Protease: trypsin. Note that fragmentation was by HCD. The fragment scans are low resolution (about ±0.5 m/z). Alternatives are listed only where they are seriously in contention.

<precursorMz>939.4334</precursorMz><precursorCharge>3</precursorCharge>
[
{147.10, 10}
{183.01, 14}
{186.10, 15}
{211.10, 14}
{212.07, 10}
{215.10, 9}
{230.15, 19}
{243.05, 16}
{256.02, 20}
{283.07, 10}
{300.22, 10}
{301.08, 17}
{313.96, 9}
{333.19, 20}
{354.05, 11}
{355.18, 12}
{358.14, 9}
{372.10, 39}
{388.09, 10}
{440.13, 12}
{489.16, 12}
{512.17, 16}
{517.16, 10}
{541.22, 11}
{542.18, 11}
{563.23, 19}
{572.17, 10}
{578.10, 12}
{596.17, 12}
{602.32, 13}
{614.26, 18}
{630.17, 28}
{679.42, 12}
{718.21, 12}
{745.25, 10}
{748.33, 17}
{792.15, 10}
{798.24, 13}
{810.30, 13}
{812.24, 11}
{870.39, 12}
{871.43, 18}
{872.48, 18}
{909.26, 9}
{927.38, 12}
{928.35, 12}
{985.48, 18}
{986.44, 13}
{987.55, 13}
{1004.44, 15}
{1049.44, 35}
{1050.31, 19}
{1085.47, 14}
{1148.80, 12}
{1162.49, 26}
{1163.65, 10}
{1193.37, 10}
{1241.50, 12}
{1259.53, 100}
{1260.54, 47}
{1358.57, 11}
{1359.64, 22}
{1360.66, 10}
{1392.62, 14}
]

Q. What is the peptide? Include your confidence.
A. DGQALELADSTQTQVPLGEDGQDDWK [confident]

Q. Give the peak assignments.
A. 147.10: y1, 283.07: b3-H2O, 301.08: b3, 333.19: y2, 354.05: b4-H2O, 372.10: b4, 563.23: y4, 596.17: b6-H2O, 614.26: b6, 748.33: y6, 798.24: b8, 1049.44: y9, 1050.31: y9 M+1, 1162.49: y10, 1163.65: y10 M+1, 1241.50: y11-H2O, 1259.53: y11, 1260.54: y11 M+1, 1358.57: y12

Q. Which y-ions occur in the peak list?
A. y1, y2, y4, y6, y9, y10, y11 and y12.

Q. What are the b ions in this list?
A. b3, b4, b6 and b8.

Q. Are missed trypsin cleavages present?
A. It has none.